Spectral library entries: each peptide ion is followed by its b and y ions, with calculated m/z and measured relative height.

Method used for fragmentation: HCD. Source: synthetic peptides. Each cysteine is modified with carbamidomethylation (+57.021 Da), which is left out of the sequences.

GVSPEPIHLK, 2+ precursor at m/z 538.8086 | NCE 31
147.113 17 y1+
157.097 52 b2+
244.129 19 b3+
260.197 8 y2+
304.200 3 y5++
341.182 1 b4+
368.721 1 y6++
397.256 18 y3+
417.248 87 y7++
460.764 55 y8++
465.756 1 b9++
470.225 1 b5+
510.340 2 y4+
607.393 100 y5+
680.361 1 b7+
736.435 17 y6+
817.420 1 b8+
833.488 50 y7+
920.520 26 y8+

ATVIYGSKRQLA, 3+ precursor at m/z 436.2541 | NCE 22
173.092 16 b2+
272.160 1 b3+
380.227 3 y7++
461.759 24 y8++
487.299 1 y4+
518.301 50 y9++
567.835 100 y10++
609.354 3 b11++
618.359 25 y11++
759.447 3 y7+
922.510 3 y8+

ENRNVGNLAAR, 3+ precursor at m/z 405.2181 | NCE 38
175.119 96 y1+
246.156 66 y2+
317.193 100 y3+
400.194 23 b3+
430.277 42 y4+
514.237 47 b4+
544.320 38 y5+
601.342 30 y6+
670.327 22 b6+
784.370 26 b7+

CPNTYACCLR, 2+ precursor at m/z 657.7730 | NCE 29
175.119 15 y1+
258.091 21 b2+
288.203 3 y2+
372.134 25 b3+
448.234 15 y3+
473.181 15 b4+
577.758 44 y9++
608.264 52 y4+
636.245 3 b5+
679.301 100 y5+
707.282 2 b6+
842.365 82 y6+
943.412 63 y7+
1057.455 53 y8+
1154.508 8 y9+

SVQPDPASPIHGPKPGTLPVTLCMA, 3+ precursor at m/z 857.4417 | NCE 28
187.108 100 b2+
221.095 44 y2+
315.166 91 b3+
381.126 50 y3+
494.210 5 y4+
527.246 4 b5+
595.258 6 y5+
789.910 4 y15++
791.379 22 y7+
890.473 8 b18++
894.979 5 y17++
974.013 10 y19++
988.534 5 b20++
1022.540 48 y20++
1039.057 14 b21++
1095.599 10 b22++
1128.579 77 y22++
1129.564 53 b11+
1159.585 7 y11+
1175.615 6 b23++
1441.754 6 y14+
1578.813 4 y15+
1875.982 7 y18+

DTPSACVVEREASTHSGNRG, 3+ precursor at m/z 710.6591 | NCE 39
217.082 20 b2+
232.140 5 y2+
314.152 10 y6++
403.205 15 y4+
408.191 5 y8++
490.237 34 y5+
586.282 28 y11++
627.296 24 y6+
650.803 10 y12++
700.337 22 y13++
728.343 7 y7+
749.871 28 y14++
815.375 13 y8+
829.887 42 y15++
865.405 56 y16++
886.413 11 y9+
908.921 100 y17++
957.448 50 y18++
1015.455 10 y10+

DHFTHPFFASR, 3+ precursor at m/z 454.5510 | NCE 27
175.119 4 y1+
253.093 43 b2+
262.151 2 y2+
314.166 1 y5++
319.638 8 b5++
333.188 13 y3+
362.692 100 y6++
368.164 8 b6++
400.162 15 b3+
431.222 12 y7++
441.698 5 b7++
480.257 78 y4+
481.746 5 y8++
501.209 18 b4+
515.232 2 b8++
550.751 2 b9++
555.280 29 y9++
623.809 1 y10++
627.325 49 y5+
638.268 19 b5+
724.378 54 y6+
861.437 2 y7+

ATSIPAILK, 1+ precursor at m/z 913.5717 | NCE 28
147.113 1 y1+
173.092 1 b2+
260.124 3 b3+
260.197 5 y2+
373.281 7 y3+
444.318 1 y4+
470.261 2 b5+
541.298 7 b6+
541.371 100 y5+
654.382 8 b7+
741.487 4 y7+
767.466 2 b8+